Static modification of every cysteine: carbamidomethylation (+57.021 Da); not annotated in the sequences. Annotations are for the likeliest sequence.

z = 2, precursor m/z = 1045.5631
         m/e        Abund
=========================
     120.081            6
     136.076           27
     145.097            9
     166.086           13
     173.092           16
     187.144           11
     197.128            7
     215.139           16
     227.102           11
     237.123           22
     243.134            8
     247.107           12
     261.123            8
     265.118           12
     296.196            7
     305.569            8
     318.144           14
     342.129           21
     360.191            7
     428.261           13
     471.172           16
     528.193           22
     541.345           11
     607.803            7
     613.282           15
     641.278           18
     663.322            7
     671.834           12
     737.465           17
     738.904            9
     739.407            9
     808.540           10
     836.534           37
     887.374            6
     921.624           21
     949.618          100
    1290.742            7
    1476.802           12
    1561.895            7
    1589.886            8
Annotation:
120.081: immonium F
136.076: immonium Y
145.097: int TA-CO
166.086: y1
173.092: int TA
197.128: int PV
227.102: int PE
237.123: y2
247.107: int YT-H2O
265.118: int YT
296.196: int PVV
342.129: int PED
428.261: b4
471.172: int PEDE
528.193: int PEDEG
541.345: b5
641.278: int PEDEGI
737.465: b7
738.904: b14++
739.407: b14++ M+1
808.540: a8
836.534: b8
921.624: a9
949.618: b9
1290.742: b12
1476.802: b14
1561.895: a15
1589.886: b15
Proposed peptide: ASLRIPVVLPEDEGIYTAF [0.99]
Monoisotopic mass: 2089.1096 Da
Matched intensity: 80%
From protein: Titin (Ttn, A2ASS6)
Precursor neutral mass: 2089.112 Da
Cleavage: one end was not made by the enzyme
Order not shown by the fragments: A1-R4, P6-V7, P10-D12, E13-G14, Y16-T17

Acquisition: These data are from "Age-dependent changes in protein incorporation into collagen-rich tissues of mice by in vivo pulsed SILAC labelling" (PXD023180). Sample: Mus musculus. Experimental condition: treatment: pulsed SILAC heavy lysine diet. The proteins had been digested by trypsin. Dissociation method: HCD.